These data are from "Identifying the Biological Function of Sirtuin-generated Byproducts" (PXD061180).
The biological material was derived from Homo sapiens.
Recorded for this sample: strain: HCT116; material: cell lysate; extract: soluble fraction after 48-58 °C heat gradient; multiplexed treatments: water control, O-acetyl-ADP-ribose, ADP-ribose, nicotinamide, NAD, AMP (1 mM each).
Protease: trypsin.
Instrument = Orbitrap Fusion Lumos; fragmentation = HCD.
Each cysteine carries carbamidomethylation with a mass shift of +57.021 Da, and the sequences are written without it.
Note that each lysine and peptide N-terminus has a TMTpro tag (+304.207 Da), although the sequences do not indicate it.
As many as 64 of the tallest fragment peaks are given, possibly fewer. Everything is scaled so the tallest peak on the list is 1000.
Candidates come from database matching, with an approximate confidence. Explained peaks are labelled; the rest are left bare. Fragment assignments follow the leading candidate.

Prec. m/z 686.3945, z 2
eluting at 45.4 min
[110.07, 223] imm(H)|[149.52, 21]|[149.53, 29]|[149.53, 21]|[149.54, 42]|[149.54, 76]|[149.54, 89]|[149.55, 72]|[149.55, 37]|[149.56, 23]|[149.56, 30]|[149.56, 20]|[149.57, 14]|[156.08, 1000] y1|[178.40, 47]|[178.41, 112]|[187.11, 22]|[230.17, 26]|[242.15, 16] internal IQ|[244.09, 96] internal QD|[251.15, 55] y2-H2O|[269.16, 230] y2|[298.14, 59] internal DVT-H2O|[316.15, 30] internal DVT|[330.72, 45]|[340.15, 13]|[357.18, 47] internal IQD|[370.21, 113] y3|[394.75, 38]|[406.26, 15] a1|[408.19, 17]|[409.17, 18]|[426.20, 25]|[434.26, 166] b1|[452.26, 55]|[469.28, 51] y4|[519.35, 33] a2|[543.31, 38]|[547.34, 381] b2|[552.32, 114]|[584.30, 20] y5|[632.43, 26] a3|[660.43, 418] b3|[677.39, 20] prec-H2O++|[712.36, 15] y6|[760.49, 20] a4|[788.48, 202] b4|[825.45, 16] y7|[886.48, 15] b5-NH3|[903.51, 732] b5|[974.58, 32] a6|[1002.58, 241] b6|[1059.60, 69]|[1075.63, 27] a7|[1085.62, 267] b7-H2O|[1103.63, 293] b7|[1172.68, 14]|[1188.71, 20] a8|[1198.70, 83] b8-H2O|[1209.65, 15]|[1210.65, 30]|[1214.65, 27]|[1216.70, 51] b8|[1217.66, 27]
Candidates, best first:
#1 EIIQDVTLH [99%]
PTMs: only the fixed ones; Precursor mass error: +1.0 ppm; Explained intensity: 80%; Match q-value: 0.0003; Source protein: RuvB-like 1 (RUVBL1, Q9Y265); Residues: 233-241; Peptide ends: one end was not made by the enzyme; Order taken from the database: none